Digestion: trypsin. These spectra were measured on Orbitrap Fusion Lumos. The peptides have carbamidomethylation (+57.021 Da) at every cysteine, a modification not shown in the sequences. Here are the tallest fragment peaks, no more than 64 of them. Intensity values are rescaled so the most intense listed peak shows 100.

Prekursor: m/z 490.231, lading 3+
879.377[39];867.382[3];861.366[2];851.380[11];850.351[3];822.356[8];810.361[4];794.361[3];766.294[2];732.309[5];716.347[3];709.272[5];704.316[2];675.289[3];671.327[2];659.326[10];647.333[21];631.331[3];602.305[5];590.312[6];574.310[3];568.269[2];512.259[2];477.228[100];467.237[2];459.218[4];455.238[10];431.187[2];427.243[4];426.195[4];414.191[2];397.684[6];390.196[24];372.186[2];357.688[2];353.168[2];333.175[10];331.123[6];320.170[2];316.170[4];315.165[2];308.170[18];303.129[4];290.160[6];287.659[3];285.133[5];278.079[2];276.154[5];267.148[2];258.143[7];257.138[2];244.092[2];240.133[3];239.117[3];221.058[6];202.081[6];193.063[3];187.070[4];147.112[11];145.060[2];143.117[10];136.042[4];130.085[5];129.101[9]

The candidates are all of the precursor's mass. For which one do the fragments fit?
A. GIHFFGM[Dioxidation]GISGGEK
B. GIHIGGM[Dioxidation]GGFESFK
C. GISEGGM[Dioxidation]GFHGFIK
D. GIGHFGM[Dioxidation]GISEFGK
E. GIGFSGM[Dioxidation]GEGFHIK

A fits best.

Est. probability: 90%
Fragment ions: 129.101 y1-H2O; 130.085 y1-NH3; 143.117 a2; 145.060 internal SG; 147.112 y1; 187.070 internal GE; 193.063 internal GM[Dioxidation]-CO; 202.081 internal SGG; 221.058 internal GM[Dioxidation]; 239.117 y5^2; 244.092 internal GGE; 257.138 internal HF-CO; 258.143 y2-H2O; 276.154 y2; 278.079 internal GM[Dioxidation]G; 285.133 internal HF; 290.160 b3-H2O; 308.170 b3; 315.165 y3-H2O; 331.123 internal SGGE; 333.175 y3; 372.186 y4-H2O; 390.196 y4; 427.243 a4; 431.187 b8-H2O^2; 455.238 b4; 459.218 y5-H2O; 477.228 y5; 574.310 a5; 590.312 y6; 602.305 b5; 631.331 a6; 647.333 y7; 659.326 b6; 794.361 a7; 810.361 y8; 822.356 b7; 850.351 y9-NH3; 851.380 a8; 861.366 b8-H2O; 867.382 y9; 879.377 b8